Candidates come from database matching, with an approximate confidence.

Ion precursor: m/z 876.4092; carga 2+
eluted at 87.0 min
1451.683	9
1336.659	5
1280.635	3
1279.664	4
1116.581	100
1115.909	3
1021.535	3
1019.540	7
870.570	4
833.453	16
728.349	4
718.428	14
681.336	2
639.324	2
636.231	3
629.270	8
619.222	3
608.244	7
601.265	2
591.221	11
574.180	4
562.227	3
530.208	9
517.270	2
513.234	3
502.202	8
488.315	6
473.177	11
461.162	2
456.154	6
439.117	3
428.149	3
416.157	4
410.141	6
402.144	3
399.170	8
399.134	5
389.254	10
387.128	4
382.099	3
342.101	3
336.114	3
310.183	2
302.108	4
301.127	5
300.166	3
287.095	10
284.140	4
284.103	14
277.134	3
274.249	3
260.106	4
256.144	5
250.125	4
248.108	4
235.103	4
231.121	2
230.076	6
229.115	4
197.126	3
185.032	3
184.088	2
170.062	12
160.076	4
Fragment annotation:
| m/z | ion |
|---|---|
| 389.254 | y3 +ITR |
| 488.315 | y4 +V |
| 718.428 | y6 +MV |
| 833.453 | y7 +D |
| 1019.540 | y8 +W |
| 1116.581 | y9 +P |
| 1279.664 | y10 +Y |
| 1336.659 | y11 +G |
| 1451.683 | y12 +D |
| 301.127 | b2 +WN |
| 416.157 | b3 +D |
| 473.177 | b4 +G |
| 636.231 | b5 +Y |
| 284.103 | b2-NH3 |
| 399.134 | b3-NH3 |
| 456.154 | b4-NH3 |
| 619.222 | b5-NH3 |
| 608.244 | a5 |
| 230.076 | int ND |
| 256.144 | int PW-CO |
| 284.140 | int PW |
| 530.208 | int PWDM |
| 562.227 | int YPWD |
| 629.270 | int PWDMV |
Peptide: WNDGYPWDMVVITR
Reliability: secure
Modifications: none
Chemical formula: C81H114N20O22S
Theoretical neutral mass: 1750.8137 Da
Error: -5.6 ppm
Bonds covered: 9 of 13
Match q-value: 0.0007

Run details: The biological material was derived from Rattus norvegicus. For digestion, trypsin was used. The experiment used impact II as its mass spectrometer.